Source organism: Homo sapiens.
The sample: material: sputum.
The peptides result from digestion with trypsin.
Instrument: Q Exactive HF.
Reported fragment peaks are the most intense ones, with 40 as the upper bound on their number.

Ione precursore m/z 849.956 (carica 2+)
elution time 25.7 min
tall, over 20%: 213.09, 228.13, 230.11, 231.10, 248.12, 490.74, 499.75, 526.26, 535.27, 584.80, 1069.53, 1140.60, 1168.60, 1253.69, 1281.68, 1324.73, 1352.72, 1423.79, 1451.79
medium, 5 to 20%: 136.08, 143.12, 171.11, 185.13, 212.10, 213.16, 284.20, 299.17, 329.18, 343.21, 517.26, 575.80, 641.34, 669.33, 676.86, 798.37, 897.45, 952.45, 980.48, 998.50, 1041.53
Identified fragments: y2 = 248.12; b3 = 343.21; b6 = 669.33; b7 = 798.37; b8 = 897.45; b9 = 998.50; b9 2+ = 499.75; b10 = 1069.53; b10 2+ = 535.27; b11 = 1168.60; b11 2+ = 584.80; b12 = 1281.68; b12 2+ = 641.34; b13 = 1352.72; b13 2+ = 676.86; b14 = 1451.79; y2-H2O = 230.11; y2-NH3 = 231.10; y3-H2O = 329.18; b9-H2O = 980.48; b9-H2O 2+ = 490.74; b10-H2O 2+ = 526.26; b11-H2O 2+ = 575.80; a10 = 1041.53; a11 = 1140.60; a12 = 1253.69; a13 = 1324.73; a14 = 1423.79; internal AV-CO = 143.12; internal AV = 171.11; internal LA = 185.13; internal PN = 212.10; internal VL = 213.16; internal VQ = 228.13; internal AVL = 284.20; internal AVQ = 299.17
Ranking:
#1 SVRPNDEVTAVLAVQT (0.99)
Mods: none
Chemical formula: C72H123N21O26
Intensity explained: 95%
Peptide ends: one end was not made by the enzyme